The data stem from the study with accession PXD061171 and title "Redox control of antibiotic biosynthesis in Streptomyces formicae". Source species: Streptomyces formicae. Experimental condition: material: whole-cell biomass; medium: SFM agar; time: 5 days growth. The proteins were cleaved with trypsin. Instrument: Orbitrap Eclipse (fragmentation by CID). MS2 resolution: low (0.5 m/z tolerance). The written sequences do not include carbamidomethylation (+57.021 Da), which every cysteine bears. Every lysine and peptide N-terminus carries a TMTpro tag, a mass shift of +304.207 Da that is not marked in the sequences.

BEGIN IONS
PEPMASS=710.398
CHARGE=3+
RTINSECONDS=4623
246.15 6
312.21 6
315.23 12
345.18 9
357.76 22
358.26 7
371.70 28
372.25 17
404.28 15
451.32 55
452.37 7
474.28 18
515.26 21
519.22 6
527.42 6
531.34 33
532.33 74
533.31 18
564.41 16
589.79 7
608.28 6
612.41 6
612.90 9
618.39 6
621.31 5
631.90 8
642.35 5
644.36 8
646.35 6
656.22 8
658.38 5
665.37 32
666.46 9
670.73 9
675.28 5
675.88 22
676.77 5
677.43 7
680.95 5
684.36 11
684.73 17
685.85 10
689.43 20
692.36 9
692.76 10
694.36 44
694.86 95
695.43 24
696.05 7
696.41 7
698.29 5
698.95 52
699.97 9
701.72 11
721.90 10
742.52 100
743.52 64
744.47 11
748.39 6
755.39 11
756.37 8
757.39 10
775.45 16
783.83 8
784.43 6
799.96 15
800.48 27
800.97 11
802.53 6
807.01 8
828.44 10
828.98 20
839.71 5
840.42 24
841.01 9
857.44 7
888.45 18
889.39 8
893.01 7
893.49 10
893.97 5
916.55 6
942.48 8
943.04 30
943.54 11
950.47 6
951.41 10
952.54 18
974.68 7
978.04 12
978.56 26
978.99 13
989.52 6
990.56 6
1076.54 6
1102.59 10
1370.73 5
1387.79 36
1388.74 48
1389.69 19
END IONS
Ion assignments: 246.15 is y2 +AR, 345.18 is y3 +V, 474.28 is y4 +E, 531.34 is y5 +G, 644.36 is y6 +I, 888.45 is y8 +DE, 989.52 is y9 +T, 1076.54 is y10 +S, 1387.79 is y13 +PIT, 694.36 is y13^2, 404.28 is b1 +V, 532.33 is b2 +Q, 742.52 is b4 +PI, 952.54 is b6 +PI, 621.31 is b9^2 +TST, 828.44 is b13^2, 893.01 is b14^2 +E, 942.48 is b15^2 +V, 978.04 is b16^2 +A, 755.39 is y7-H2O, 1370.73 is y13-NH3, 533.31 is b2 13C, 889.39 is y8 13C
Putative peptide: VQPIPITSTDEIGEVAR
Reliability: very strong, 99%
Mods: only the fixed ones
Explained intensity: 30%
Cleavages seen: 13 of 16
Observed mass: 2128.172 Da